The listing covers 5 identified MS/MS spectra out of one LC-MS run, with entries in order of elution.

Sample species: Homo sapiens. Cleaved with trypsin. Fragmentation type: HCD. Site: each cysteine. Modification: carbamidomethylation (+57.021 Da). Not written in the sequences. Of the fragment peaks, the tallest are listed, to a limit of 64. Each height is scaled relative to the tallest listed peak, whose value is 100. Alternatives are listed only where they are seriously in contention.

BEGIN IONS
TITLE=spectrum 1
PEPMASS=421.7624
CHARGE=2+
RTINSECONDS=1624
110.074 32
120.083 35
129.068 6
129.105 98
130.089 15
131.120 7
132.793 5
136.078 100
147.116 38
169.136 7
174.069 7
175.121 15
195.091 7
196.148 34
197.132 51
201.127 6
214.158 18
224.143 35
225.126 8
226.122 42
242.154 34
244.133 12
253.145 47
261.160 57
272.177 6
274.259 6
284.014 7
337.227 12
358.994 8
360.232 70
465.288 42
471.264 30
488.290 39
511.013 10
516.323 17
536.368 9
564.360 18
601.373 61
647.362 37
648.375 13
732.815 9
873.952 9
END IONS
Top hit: QLLQVNK (prob. 99%)
What each peak is:
* 129.105 = y1-H2O
* 130.089 = y1-NH3
* 147.116 = y1
* 214.158 = a2
* 224.143 = b2-H2O
* 225.126 = b2-NH3
* 242.154 = b2
* 244.133 = y2-NH3
* 261.160 = y2
* 337.227 = b3-H2O
* 360.232 = y3
* 465.288 = b4-H2O
* 471.264 = y4-NH3
* 488.290 = y4
* 564.360 = b5-H2O
* 601.373 = y5

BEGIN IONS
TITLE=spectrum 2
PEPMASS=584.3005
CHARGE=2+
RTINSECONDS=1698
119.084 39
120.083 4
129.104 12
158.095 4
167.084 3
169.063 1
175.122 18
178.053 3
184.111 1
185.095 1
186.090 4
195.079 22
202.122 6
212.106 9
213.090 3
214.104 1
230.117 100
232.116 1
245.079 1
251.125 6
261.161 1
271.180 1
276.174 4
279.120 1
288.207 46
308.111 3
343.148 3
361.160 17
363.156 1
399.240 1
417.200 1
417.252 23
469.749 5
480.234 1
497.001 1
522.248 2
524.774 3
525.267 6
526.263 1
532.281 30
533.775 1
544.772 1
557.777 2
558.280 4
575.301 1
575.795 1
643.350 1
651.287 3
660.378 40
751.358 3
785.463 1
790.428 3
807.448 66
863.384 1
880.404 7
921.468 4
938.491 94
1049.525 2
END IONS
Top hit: TQMFKDEIR (prob. 99%)
What each peak is:
* 120.083 = immonium F
* 158.095 = y1-NH3
* 175.122 = y1
* 202.122 = a2
* 212.106 = b2-H2O
* 213.090 = b2-NH3
* 230.117 = b2
* 245.079 = internal DE
* 251.125 = internal MF-CO
* 271.180 = y2-NH3
* 276.174 = internal FK
* 279.120 = internal MF
* 288.207 = y2
* 343.148 = b3-H2O
* 361.160 = b3
* 399.240 = y3-H2O
* 417.252 = y3
* 469.749 = y7²⁺
* 522.248 = internal MFKD
* 524.774 = y8-H2O²⁺
* 525.267 = y8-NH3²⁺
* 532.281 = y4
* 533.775 = y8²⁺
* 575.301 = prec-H2O²⁺
* 575.795 = prec-NH3²⁺
* 643.350 = y5-NH3
* 660.378 = y5
* 751.358 = b6
* 790.428 = y6-NH3
* 807.448 = y6
* 880.404 = b7
* 921.468 = y7-NH3
* 938.491 = y7
* 1049.525 = y8-NH3

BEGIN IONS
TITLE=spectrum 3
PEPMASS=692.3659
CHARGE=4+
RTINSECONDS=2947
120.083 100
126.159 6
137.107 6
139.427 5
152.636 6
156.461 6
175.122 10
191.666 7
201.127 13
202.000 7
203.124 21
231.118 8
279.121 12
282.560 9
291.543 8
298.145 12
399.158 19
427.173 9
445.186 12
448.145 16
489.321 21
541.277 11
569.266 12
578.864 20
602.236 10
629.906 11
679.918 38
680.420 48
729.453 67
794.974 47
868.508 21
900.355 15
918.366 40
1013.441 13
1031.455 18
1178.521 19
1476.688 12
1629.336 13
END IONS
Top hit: EVSM[+15.9949]PDADGLFMVTTAVIIRDKSVR (prob. 90%)
What each peak is:
* 120.083 = immonium F
* 175.122 = y1
* 201.127 = a2
* 203.124 = internal MV-CO
* 231.118 = internal MV
* 279.121 = internal FM
* 298.145 = b3-H2O
* 399.158 = internal PDAD
* 445.186 = b4-H2O
* 489.321 = y4
* 569.266 = internal PDADGL
* 578.864 = y10²⁺
* 679.918 = y12²⁺
* 680.420 = y12²⁺ M+1
* 729.453 = y13²⁺
* 794.974 = y14²⁺
* 868.508 = y15²⁺
* 900.355 = b9-H2O
* 918.366 = b9
* 1013.441 = b10-H2O
* 1031.455 = b10
* 1178.521 = b11

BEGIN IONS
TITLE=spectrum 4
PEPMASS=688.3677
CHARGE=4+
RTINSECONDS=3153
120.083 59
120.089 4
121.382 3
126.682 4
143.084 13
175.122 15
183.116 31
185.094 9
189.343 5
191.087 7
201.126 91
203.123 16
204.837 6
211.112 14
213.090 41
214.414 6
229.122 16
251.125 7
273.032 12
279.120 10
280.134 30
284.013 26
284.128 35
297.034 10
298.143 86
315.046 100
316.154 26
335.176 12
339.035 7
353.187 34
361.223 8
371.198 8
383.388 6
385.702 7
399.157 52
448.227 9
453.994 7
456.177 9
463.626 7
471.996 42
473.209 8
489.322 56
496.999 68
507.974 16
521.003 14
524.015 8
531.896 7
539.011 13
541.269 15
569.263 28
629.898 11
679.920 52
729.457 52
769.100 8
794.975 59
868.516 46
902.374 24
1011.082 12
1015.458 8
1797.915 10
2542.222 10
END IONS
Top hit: EVSMPDADGLFMVTTAVIIRDKSVR (prob. 90%)
What each peak is:
* 120.083 = immonium F
* 175.122 = y1
* 201.126 = a2
* 211.112 = b2-H2O
* 229.122 = b2
* 284.128 = internal PDA
* 298.143 = b3-H2O
* 316.154 = b3
* 361.223 = y3
* 399.157 = internal PDAD
* 456.177 = internal PDADG
* 489.322 = y4
* 569.263 = internal PDADGL
* 679.920 = y12²⁺
* 729.457 = y13²⁺
* 794.975 = y14²⁺
* 868.516 = y15²⁺
* 902.374 = b9
* 1011.082 = y18²⁺
* 1015.458 = b10

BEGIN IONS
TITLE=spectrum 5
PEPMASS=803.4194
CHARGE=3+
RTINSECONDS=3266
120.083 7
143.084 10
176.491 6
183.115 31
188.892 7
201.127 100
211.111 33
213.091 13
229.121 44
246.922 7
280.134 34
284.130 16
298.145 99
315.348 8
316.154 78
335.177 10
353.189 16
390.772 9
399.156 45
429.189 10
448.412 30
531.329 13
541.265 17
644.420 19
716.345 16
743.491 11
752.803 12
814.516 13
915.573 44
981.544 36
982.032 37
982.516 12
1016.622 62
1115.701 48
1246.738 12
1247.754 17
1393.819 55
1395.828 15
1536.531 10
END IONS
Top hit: EVSMPDADGLFMVTTAVIIRDK (prob. 90%)
What each peak is:
* 120.083 = immonium F
* 201.127 = a2
* 211.111 = b2-H2O
* 213.091 = internal PD
* 229.121 = b2
* 284.130 = internal PDA
* 298.145 = b3-H2O
* 316.154 = b3
* 399.156 = internal PDAD
* 429.189 = b4-H2O
* 531.329 = y4
* 644.420 = y5
* 743.491 = y6
* 814.516 = y7
* 915.573 = y8
* 981.544 = y18²⁺
* 1016.622 = y9
* 1115.701 = y10
* 1246.738 = y11
* 1393.819 = y12